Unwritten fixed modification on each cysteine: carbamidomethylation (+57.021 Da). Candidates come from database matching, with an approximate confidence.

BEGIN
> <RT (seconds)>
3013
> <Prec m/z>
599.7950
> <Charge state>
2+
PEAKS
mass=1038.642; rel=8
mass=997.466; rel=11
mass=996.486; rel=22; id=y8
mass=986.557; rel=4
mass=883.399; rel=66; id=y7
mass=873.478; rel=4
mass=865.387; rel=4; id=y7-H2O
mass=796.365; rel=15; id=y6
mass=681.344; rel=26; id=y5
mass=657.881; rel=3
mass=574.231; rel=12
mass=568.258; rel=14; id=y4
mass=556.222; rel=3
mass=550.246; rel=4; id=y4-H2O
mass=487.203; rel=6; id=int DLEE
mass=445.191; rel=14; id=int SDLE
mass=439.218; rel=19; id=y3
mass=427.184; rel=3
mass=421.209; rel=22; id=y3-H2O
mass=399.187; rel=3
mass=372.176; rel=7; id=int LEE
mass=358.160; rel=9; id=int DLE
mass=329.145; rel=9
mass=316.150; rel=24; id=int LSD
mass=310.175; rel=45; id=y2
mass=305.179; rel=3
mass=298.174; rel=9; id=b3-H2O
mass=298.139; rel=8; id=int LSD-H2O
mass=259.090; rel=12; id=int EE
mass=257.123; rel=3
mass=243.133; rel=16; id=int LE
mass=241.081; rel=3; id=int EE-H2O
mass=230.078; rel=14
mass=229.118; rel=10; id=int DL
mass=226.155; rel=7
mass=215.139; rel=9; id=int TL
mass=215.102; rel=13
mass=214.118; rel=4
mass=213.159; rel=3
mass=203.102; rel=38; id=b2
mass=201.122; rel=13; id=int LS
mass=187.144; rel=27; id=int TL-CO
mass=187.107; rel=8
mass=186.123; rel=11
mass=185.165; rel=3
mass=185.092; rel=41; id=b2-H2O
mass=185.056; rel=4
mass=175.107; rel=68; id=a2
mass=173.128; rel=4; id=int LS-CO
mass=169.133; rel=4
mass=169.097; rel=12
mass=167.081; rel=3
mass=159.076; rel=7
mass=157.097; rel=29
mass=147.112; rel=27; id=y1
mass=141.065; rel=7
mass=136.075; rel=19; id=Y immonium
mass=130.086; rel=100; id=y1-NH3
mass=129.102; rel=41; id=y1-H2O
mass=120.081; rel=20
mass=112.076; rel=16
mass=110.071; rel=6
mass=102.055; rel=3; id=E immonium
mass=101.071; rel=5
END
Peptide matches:
1. TTLSDLEEYK, confident, 99%
Modifications: none
Mass error: -0.9 ppm
Matched intensity: 76%
Bond coverage: 8 of 9

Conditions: The sample: material: cell pellet. The peptides result from digestion with trypsin. Spectra from Q Exactive.